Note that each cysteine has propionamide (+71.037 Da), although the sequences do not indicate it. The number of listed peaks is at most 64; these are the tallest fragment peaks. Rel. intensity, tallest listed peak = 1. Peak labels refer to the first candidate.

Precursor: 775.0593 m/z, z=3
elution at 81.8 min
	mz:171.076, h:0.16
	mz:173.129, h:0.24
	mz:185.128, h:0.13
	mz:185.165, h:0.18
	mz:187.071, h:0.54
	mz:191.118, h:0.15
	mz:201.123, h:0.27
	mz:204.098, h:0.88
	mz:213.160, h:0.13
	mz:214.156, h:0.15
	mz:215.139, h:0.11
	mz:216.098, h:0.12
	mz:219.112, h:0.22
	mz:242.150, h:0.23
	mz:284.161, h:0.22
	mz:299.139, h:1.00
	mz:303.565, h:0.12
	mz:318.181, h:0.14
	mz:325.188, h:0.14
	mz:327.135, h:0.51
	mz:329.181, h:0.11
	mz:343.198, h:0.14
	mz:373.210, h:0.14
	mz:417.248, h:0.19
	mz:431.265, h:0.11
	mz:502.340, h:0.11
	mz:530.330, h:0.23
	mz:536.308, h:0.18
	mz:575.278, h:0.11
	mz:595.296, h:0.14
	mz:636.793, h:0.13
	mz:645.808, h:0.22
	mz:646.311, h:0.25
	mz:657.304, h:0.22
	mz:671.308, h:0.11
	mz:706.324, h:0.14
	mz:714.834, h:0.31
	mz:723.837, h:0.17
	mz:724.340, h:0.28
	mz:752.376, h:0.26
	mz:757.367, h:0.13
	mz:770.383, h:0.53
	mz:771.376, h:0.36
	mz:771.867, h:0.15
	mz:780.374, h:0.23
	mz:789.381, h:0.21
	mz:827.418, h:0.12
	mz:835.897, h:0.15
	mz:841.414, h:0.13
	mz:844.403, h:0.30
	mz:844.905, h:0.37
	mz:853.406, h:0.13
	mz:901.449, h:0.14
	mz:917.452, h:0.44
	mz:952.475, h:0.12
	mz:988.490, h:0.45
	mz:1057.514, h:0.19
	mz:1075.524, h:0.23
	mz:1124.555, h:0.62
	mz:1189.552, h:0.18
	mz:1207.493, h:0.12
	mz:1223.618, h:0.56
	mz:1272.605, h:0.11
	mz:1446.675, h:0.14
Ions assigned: 204.10 = y2 +AN, 219.11 = b2 +FA, 657.30 = b6, 770.38 = b7 +I, 917.45 = b8 +F, 988.49 = b9 +A, 1075.52 = b10 +S, 1189.55 = b11 +N, 645.81 = b12(2+) +T, 789.38 = b15(2+) +SSL, 853.41 = b16(2+) +Q, 187.07 = y2-NH3, 752.38 = b7-H2O, 1057.51 = b10-H2O, 1272.61 = b12-H2O, 636.79 = b12-H2O(2+), 1446.68 = b14-H2O, 723.84 = b14-H2O(2+), 780.37 = b15-H2O(2+), 844.40 = b16-H2O(2+), 844.91 = b16-NH3(2+), 901.45 = b17-NH3(2+), 191.12 = a2, 173.13 = internal SL-CO, 185.13 = internal LA, 201.12 = internal SL, 214.16 = internal LQ-CO, 215.14 = internal TI, 216.10 = internal NT, 242.15 = internal LQ, 325.19 = internal QIT-H2O, 329.18 = internal SLQ, 343.20 = internal QIT, 373.21 = internal TSLA, 646.31 = b12(2+) M+1, 724.34 = b14-H2O(2+) M+1
Rank 1: FAAEHTIFASNTSSLQITSLAN
ID confidence: very strong, 99%
Chemical formula: C102H159N27O35; Precursor mass error: +3.0 ppm; Neutral mass: 2322.156 Da; Cleavage: one end was not made by the enzyme; Stretches of unproven order: F1-A2, A3-T6, S13-L15, I17-L20, A21-N22

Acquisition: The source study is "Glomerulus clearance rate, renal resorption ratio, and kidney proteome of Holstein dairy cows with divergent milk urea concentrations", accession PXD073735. The sample derives from Bos taurus. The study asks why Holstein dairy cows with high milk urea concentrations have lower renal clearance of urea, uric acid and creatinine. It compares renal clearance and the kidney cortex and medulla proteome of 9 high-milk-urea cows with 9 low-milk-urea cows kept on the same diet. Experimental condition: strain: German Holstein; material: kidney cortex and medulla; medium: total mixed ration, 15% crude protein. Digestion was done with trypsin. The mass spectrometer used for acquisition was Q Exactive HF.